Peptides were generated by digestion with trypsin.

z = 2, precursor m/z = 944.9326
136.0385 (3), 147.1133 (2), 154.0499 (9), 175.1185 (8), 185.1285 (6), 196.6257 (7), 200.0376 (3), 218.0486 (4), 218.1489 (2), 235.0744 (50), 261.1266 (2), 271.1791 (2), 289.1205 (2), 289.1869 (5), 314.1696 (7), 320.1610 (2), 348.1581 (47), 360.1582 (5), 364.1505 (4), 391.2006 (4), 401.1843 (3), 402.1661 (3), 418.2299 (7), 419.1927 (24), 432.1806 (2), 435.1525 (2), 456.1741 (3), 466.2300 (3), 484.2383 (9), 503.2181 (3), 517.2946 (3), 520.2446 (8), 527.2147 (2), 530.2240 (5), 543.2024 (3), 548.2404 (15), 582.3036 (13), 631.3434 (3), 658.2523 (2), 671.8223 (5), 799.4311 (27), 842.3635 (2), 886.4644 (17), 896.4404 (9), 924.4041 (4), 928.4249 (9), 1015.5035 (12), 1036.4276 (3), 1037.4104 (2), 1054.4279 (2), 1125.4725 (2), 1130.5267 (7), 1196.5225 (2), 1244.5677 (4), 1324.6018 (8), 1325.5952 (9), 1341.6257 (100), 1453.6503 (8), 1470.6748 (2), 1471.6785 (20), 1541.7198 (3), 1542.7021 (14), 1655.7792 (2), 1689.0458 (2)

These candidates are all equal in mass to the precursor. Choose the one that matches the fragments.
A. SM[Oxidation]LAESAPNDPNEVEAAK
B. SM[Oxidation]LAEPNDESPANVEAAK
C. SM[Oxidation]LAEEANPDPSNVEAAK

Option B: SM[Oxidation]LAEPNDESPANVEAAK. b and y ions that find a matching peak: 12 for A, 18 for B and 13 for C.

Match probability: 99%
Annotated peaks: 147.1133: y1+, 185.1285: internal-LA, 218.1489: y2+, 235.0744: b2+, 261.1266: internal-M[Oxidation]L, 289.1869: y3+, 314.1696: internal-LAE, 320.1610: a3+, 348.1581: b3+, 391.2006: a4+, 401.1843: b4-H2O+, 418.2299: y4+, 419.1927: b4+, 456.1741: internal-EPND, 484.2383: b5-CH4SO+, 517.2946: y5+, 520.2446: a5+, 530.2240: b5-H2O+, 543.2024: internal-PNDES, 548.2404: b5+, 631.3434: y6+, 799.4311: y8+, 886.4644: y9+, 1015.5035: y10+, 1130.5267: y11+, 1244.5677: y12+, 1324.6018: y13-NH3+, 1325.5952: y13-NH3+ isotope, 1341.6257: y13+, 1453.6503: b14-H2O+, 1470.6748: y14+, 1541.7198: y15+